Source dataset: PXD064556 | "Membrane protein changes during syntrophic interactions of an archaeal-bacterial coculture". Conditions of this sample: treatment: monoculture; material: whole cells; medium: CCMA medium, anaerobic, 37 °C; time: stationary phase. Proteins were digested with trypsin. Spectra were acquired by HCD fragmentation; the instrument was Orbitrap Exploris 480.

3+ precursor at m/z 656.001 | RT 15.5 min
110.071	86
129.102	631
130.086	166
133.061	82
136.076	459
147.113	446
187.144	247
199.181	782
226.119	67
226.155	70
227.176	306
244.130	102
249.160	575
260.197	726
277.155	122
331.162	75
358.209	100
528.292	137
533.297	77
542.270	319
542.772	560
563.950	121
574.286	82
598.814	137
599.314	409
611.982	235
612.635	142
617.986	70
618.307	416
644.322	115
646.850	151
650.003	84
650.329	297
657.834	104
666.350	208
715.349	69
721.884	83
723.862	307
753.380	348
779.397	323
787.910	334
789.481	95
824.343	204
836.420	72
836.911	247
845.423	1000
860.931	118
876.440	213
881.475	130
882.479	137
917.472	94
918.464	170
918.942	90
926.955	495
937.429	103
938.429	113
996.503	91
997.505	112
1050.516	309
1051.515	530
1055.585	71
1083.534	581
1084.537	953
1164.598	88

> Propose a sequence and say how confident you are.
LYDKDFEHEFRKPKN
Confidence: 0.99

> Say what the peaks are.
133.061: y1, 358.209: y3, 789.481: y6, 1055.585: y8, 528.292: y8^2, 666.350: y10^2, 723.862: y11^2, 787.910: y12^2, 845.423: y13^2, 563.950: y13^3, 926.955: y14^2, 618.307: y14^3, 277.155: b2, 917.472: b14^2, 244.130: y2-NH3, 657.834: y10-NH3^2, 715.349: y11-NH3^2, 779.397: y12-NH3^2, 836.420: y13-H2O^2, 836.911: y13-NH3^2, 249.160: a2, 650.003: prec-H2O^3, 650.329: prec-NH3^3, 110.071: H immonium, 136.076: Y immonium
Probable co-eluting peptide: IISDKGYSADIK (2+), giving 147.113: y1, 227.176: b2, 260.197: y2, 533.297: y5, 753.380: y7, 881.475: y8, 996.503: y9, 1050.516: b10, 1083.534: y10